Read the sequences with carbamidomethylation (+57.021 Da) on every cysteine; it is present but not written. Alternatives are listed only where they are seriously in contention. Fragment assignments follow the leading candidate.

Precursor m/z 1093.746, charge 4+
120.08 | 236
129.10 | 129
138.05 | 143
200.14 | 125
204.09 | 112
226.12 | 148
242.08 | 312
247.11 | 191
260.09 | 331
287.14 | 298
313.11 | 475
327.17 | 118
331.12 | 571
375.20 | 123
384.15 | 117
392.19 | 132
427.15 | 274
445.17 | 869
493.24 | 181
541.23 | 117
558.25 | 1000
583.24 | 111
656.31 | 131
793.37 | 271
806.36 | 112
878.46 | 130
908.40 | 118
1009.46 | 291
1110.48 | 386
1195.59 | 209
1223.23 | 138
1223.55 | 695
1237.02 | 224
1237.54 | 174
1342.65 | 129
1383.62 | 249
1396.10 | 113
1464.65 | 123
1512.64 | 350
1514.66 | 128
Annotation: 392.19: y4+, 493.24: y5+ +T, 656.31: y6+ +Y, 793.37: y7+ +H, 908.40: y8+ +D, 1009.46: y9+ +T, 1110.48: y10+ +T, 1223.55: y11+ +L, 1383.62: y12+ +C, 1512.64: y13+ +E, 806.36: y14++ +V, 1237.02: y22++, 1223.23: y32+++, 260.09: b2+ +(+43.01)-DT, 331.12: b3+ +A, 445.17: b4+ +N, 558.25: b5+ +L, 129.10: y1-H2O+, 242.08: b2-H2O+, 313.11: b3-H2O+, 427.15: b4-H2O+, 541.23: b5-NH3+, 226.12: int PQ, 287.14: int TAN, 327.17: int PQT, 375.20: int NLF, 120.08: imm(F)
Likeliest peptide: (+43.01)-DTANLFPQTSLTLHMWPDTEGTFNVECLTTDHYTGGMK
ID confidence: 40%
Lower-ranked matches: other, 60%

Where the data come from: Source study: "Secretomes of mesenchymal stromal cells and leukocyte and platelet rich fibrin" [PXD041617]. The origin of the sample is Homo sapiens. The sample: material: L-PRF conditioned medium; extract: conditioned medium, 3 kDa ultrafiltration. Peptides were produced with trypsin as the protease. The peptide ions were fragmented by HCD; the mass spectrometer was LTQ Orbitrap Elite.